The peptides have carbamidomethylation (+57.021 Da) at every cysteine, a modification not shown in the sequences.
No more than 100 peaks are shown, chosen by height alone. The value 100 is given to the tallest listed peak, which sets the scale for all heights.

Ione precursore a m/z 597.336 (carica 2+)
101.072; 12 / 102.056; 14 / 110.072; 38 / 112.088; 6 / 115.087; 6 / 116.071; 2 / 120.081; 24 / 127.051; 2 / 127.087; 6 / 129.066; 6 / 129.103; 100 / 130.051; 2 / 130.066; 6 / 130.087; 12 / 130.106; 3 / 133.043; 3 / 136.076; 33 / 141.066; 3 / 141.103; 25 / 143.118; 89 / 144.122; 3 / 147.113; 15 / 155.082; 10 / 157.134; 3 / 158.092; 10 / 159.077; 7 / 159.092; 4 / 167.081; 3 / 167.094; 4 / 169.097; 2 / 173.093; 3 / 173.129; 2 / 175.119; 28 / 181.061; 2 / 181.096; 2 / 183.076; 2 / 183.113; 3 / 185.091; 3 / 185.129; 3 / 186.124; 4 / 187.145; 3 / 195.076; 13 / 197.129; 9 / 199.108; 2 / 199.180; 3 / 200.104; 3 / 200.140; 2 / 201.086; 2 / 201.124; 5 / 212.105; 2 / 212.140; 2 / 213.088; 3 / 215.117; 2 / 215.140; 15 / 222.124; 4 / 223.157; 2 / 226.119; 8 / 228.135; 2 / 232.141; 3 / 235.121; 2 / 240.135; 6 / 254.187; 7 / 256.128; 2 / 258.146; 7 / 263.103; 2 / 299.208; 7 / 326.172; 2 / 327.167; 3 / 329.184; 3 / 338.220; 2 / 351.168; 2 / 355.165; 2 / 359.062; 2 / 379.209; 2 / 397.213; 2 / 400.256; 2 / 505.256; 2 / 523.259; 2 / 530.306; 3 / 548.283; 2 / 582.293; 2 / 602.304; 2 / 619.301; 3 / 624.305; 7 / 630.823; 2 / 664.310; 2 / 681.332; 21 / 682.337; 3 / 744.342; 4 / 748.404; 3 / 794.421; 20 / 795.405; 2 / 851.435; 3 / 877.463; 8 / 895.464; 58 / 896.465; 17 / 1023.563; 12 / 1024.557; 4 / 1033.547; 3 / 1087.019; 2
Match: [Acetyl]-KKTLGTGSFGR
Estimated probability: 0.98
Other candidates: none in contention
Molecular formula: C52H88N16O16; Monoisotopic mass: 1192.6564 Da; Intensity explained: 39%; Cleavages seen: 8 of 10; Organism: Homo sapiens
Peak identities: 143.118: a1+; 895.464: y9+; 175.119: y1+; 120.081: immonium F; 681.332: y7+; 794.421: y8+; 896.465: y9+ isotope; 1023.563: y10+; 158.092: y1-NH3+; 877.463: y9-H2O+; 299.208: b2+; 112.088: immonium R-NH3; 1024.557: y10+ isotope; 232.141: y2+; 144.122: a1+ isotope; 682.337: y7+ isotope; 329.184: int LGTG; 505.256: y5-H2O+; 664.310: y7-NH3+; 400.256: b3+; 523.259: y5+; 379.209: y3+; 215.117: y2-NH3+

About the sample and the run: Species: Homo sapiens. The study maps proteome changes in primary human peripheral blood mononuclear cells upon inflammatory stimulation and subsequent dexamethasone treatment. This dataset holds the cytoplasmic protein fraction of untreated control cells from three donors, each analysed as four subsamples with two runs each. Experimental condition: material: peripheral blood mononuclear cells; treatment: untreated control; extract: cytoplasmic proteins; method: LC-MS/MS, Q Exactive. The proteins underwent trypsin digestion. The technique used to fragment the peptides was HCD.